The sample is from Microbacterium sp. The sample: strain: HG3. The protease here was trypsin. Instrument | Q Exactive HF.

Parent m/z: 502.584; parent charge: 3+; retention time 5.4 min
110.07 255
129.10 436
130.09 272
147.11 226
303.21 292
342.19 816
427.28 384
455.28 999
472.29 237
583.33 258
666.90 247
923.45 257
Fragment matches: {"147.11": "y1 +K", "303.21": "y3 +GV", "342.19": "b3 +RGQ", "455.28": "b4 +I", "583.33": "b5 +Q", "129.10": "y1-H2O", "130.09": "y1-NH3", "427.28": "a4"}
Rank 1: RGQIQSM(ox)EDAAGVK
How sure: 90%
Modified residues: oxidation on M7; Monoisotopic mass: 1504.7304 Da; Explained intensity: 79%; Cleavages seen: 5 of 13; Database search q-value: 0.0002; Measured neutral mass: 1504.730 Da